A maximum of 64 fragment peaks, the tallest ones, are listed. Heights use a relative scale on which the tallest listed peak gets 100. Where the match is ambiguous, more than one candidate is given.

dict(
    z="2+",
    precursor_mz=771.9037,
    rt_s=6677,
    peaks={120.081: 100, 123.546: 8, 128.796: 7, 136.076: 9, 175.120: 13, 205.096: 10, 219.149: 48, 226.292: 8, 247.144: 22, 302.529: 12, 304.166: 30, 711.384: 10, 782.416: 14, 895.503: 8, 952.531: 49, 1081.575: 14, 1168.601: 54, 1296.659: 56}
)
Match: VFGASEGLAEFFLR [0.99]
Calculated mass: 1541.7878 Da
Precursor error: +3.3 ppm
Explained intensity: 91%
Observed mass: 1541.793 Da
Order taken from the database: V1-F2, E10-L13
Peaks accounted for:
- immonium F, 120.081
- y1, 175.120
- internal-FG, 205.096
- a2, 219.149
- b2, 247.144
- b3, 304.166
- y5, 711.384
- y6, 782.416
- y7, 895.503
- y8, 952.531
- y9, 1081.575
- y10, 1168.601
- y12, 1296.659

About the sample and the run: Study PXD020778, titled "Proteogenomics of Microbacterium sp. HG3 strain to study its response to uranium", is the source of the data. Origin (species): Microbacterium sp. Conditions of this sample: strain: HG3. Proteolysis: trypsin. MS/MS acquired on Q Exactive HF.